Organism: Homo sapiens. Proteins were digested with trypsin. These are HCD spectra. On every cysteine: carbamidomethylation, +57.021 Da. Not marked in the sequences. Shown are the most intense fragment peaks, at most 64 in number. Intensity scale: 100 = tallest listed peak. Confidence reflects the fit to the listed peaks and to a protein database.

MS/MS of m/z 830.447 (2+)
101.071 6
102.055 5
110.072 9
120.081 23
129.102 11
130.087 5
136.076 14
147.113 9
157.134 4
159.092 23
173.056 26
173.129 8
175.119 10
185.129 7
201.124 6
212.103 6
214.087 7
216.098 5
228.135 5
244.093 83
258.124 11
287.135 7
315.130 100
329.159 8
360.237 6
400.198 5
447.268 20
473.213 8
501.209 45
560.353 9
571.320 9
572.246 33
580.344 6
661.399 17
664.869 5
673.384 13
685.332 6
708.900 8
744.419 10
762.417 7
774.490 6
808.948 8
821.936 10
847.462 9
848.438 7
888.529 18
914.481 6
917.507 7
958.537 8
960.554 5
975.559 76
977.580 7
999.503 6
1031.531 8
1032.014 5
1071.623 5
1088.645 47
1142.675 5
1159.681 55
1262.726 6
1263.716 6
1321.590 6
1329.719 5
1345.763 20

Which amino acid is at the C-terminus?
Residue: lysine (K).

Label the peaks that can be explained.
147.11 → y1 +K
360.24 → y3 +GR
447.27 → y4 +S
560.35 → y5 +I
661.40 → y6 +T
774.49 → y7 +L
888.53 → y8 +N
975.56 → y9 +S
1088.65 → y10 +I
1159.68 → y11 +A
580.34 → y11++
1345.76 → y12 +W
673.38 → y12++
708.90 → y13++ +A
744.42 → y14++ +A
173.06 → b1 +[Carbamyl]-E
244.09 → b2 +A
315.13 → b3 +A
501.21 → b4 +W
572.25 → b5 +A
685.33 → b6 +I
129.10 → y1-H2O
130.09 → y1-NH3
958.54 → y9-NH3
1071.62 → y10-NH3
664.87 → y12-NH3++
216.10 → a2
287.14 → a3
473.21 → a4
821.94 → precursor-NH3++
157.13 → int(AI-CO)
173.13 → int(IS-CO)
185.13 → int(AI)
201.12 → int(IS)
228.14 → int(NL)
258.12 → int(AW)
329.16 → int(AAW)
400.20 → int(AAWA)
102.06 → imm(E)
159.09 → imm(W)

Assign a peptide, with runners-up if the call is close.
[Carbamyl]-EAAWAISNLTISGRK [very high, 99%]

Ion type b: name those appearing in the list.
b1, b2, b3, b4, b5 and b6.

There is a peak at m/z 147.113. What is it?
The peak at m/z 147.113 belongs to y1, i.e. the last residue (K), charge 1+.

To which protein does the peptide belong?
Importin subunit alpha-3 (KPNA4, O00629), residues 387 to 401; number of other genes with the same peptide: 1.

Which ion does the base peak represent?
m/z 315.130, ion b3, the first 3 residues (EAA), charge 1+.